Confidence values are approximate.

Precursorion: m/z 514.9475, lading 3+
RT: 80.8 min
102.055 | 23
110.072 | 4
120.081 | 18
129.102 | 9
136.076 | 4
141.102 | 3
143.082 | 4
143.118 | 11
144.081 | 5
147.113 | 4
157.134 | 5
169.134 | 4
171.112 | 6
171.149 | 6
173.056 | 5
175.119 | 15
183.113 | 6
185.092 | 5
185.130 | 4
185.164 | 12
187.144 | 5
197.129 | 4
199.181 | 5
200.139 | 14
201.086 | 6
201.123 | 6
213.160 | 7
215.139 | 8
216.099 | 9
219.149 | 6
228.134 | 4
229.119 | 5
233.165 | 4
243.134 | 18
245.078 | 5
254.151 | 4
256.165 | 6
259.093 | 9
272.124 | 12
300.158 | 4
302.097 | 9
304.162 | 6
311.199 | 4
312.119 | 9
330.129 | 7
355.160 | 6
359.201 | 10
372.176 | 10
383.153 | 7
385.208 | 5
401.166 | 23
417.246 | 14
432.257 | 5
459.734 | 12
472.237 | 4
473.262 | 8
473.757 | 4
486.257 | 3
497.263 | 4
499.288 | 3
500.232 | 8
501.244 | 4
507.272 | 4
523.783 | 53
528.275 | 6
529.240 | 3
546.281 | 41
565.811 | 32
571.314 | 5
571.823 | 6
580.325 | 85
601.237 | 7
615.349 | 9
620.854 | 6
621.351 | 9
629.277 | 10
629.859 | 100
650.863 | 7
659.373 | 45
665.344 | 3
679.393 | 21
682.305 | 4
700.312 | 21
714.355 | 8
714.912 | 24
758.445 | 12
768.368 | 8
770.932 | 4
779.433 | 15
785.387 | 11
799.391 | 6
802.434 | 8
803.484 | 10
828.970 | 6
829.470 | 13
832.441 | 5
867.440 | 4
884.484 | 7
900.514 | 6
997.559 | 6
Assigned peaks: y1 = 175.119; y2 = 304.162; y3 = 417.246; y5 = 659.373; y6 = 758.445; y7 = 829.470; y8 = 900.514; y9²⁺ = 499.288; b7 = 714.355; b8 = 785.387; y4-H2O = 528.275; b5-NH3 = 529.240; b8-NH3 = 768.368; b9-NH3 = 867.440; a2 = 219.149; int. ELE = 372.176; Imm-E = 102.055; Imm-F = 120.081
Potential peptides: {"FVNNAPAAVLELER": 0.50, "FVNNAPAAVIELER": 0.50}
Neutral mass: 1541.821 Da

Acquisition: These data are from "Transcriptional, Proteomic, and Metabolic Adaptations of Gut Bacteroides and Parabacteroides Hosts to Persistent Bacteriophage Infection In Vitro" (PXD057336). The peptides result from digestion with trypsin. The measurements used Orbitrap Exploris 480 as the mass spectrometer and HCD for fragmentation.